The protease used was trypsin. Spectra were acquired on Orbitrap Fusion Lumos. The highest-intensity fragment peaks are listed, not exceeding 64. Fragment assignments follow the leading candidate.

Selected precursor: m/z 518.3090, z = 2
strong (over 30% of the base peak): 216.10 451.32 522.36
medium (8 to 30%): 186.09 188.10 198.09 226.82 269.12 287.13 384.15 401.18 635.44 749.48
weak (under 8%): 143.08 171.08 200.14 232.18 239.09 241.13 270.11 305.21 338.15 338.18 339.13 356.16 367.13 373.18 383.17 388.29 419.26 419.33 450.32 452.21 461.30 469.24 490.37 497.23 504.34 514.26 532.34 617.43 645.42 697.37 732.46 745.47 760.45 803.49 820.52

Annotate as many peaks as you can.
y1 +K(+304.21) at 451.32 | y2 +A at 522.36 | y3 +I at 635.44 | y4 +N at 749.48 | y5 +A at 820.52 | b2 +NT at 216.10 | b3 +A at 287.13 | b4 +N at 401.18 | b5 +I at 514.26 | y2-H2O at 504.34 | y3-H2O at 617.43 | y4-NH3 at 732.46 | y5-NH3 at 803.49 | b2-H2O at 198.09 | b3-H2O at 269.12 | b3-NH3 at 270.11 | b4-H2O at 383.17 | b4-NH3 at 384.15 | b5-NH3 at 497.23 | a2 at 188.10 | a4 at 373.18 | internal-AN at 186.09 | whole tag at 305.21

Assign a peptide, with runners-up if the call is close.
NTANIAK(+304.21) - 99%